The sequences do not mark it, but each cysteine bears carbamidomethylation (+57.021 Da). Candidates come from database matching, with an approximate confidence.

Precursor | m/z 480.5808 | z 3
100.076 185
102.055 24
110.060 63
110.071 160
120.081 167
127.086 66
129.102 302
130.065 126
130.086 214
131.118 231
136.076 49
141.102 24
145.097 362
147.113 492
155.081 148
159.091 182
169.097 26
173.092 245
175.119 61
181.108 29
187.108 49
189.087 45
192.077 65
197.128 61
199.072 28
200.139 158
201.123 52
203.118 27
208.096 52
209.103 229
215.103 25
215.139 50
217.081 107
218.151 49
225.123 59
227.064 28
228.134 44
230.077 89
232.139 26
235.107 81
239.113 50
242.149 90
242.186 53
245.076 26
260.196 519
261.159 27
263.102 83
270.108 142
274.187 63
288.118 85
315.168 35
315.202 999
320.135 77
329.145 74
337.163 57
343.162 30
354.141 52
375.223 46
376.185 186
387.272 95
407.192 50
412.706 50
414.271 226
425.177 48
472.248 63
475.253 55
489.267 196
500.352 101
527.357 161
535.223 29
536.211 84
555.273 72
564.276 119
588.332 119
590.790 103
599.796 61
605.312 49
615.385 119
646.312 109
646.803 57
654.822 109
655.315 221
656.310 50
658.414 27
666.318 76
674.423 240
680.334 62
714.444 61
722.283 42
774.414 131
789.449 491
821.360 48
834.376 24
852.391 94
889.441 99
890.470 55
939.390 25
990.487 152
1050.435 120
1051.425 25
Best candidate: LQAHTDWVNDIK
ID confidence: 99%
Formula: C64H98N18O20
Share of listed intensity explained: 35%
Residues whose order the peaks leave open: L1-Q2
Identified fragments: 260.20 = y2 | 147.11 = y1 | 129.10 = y1-H2O | 655.32 = y11-NH3^2 | 130.09 = y1-NH3 | 489.27 = y4 | 159.09 = imm(W) | 110.07 = imm(H) | 990.49 = y8 | 774.41 = y6 | 564.28 = y9^2 | 588.33 = y5 | 654.82 = y11-H2O^2 | 590.79 = y10-H2O^2 | 889.44 = y7 | 852.39 = b7 | 242.15 = b2 | 666.32 = b6 | 329.15 = int(VND) | 555.27 = y9-H2O^2 | 599.80 = y10^2 | 225.12 = b2-NH3 | 337.16 = int(QAH) | 242.19 = y2-H2O | 354.14 = int(HTD) | 425.18 = int(AHTD) | 375.22 = y3 | 343.16 = int(NDI)

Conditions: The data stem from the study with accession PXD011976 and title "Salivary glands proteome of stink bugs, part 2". Taxon: Nezara viridula. The sample: material: salivary glands; sex and stage: mature female; extract: soluble protein extract, trypsin digest. Digestion was done with trypsin. Source instrument: Q Exactive Plus.